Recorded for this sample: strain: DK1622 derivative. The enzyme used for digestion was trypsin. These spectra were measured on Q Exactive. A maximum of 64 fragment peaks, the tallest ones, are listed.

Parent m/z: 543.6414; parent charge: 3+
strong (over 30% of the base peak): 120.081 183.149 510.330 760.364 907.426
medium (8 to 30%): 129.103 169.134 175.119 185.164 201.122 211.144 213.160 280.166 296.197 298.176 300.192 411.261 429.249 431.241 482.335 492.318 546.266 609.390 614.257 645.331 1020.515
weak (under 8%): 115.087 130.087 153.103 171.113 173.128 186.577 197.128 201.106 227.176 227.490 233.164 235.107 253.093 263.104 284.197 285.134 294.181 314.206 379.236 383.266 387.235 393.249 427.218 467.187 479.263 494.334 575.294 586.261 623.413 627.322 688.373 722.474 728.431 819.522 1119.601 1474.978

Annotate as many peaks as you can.
120.081 = imm. F | 129.103 = y1-H2O+ | 130.087 = y1-NH3+ | 169.134 = a2+ | 173.128 = LS-CO internal | 183.149 = PL-CO internal | 185.164 = LV-CO internal | 197.128 = b2+ | 201.122 = LS internal | 211.144 = PL internal | 213.160 = LV internal | 235.107 = FD-CO internal | 253.093 = DH internal | 263.104 = FD internal | 280.166 = PLS-H2O internal | 285.134 = HF internal | 294.181 = y2+ | 296.197 = LSL-H2O internal | 298.176 = PLS internal | 300.192 = SLV internal | 314.206 = LSL internal | 379.236 = b4-H2O+ | 411.261 = PLSL internal | 431.241 = y3+ | 467.187 = DVDH internal | 482.335 = a5+ | 492.318 = b5-H2O+ | 510.330 = b5+ | 546.266 = y4+ | 609.390 = b6+ | 623.413 = PLSLVL internal | 627.322 = y5-H2O+ | 645.331 = y5+ | 722.474 = b7+ | 760.364 = y6+ | 907.426 = y7+ | 1020.515 = y8+ | 1119.601 = y9+

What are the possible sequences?
#1 VPLSLVLFDVDHFK - secure